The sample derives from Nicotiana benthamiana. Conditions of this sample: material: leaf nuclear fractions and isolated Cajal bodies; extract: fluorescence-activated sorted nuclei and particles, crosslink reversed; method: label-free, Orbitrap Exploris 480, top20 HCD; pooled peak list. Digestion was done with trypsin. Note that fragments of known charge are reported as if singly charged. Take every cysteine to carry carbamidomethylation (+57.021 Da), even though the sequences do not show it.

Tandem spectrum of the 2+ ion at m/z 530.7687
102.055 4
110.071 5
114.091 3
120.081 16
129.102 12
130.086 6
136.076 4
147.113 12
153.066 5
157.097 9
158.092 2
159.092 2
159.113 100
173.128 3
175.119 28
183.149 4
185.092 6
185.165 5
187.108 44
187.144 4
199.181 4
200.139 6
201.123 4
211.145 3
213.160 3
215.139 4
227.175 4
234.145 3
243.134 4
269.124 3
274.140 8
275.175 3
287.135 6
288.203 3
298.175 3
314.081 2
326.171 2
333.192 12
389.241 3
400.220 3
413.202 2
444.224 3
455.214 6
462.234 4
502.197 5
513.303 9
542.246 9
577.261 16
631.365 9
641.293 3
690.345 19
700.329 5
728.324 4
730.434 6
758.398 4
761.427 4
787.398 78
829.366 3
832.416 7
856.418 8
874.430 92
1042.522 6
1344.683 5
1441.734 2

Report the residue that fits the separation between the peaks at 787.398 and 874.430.
Observed 87.032, residue mass 87.032, matched to serine (S).

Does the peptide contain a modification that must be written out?
No, none to report.

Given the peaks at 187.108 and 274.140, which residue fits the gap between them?
The difference is 87.032, which corresponds to serine (S), residue mass 87.032.

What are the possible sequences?
SVSPIDEWK
P(correct): 99%

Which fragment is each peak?
102.055 imm. E, 129.102 y1-H2O, 130.086 y1-NH3, 147.113 y1, 157.097 internal-SP-CO, 159.092 imm. W, 159.113 a2, 183.149 internal-PI-CO, 185.092 internal-SP, 187.108 b2, 211.145 internal-PI, 274.140 b3, 298.175 internal-SPI, 326.171 internal-PID, 333.192 y2, 413.202 internal-SPID, 444.224 y3-H2O, 455.214 internal-PIDE, 462.234 y3, 577.261 y4, 641.293 internal-PIDEW, 690.345 y5, 787.398 y6, 856.418 y7-H2O, 874.430 y7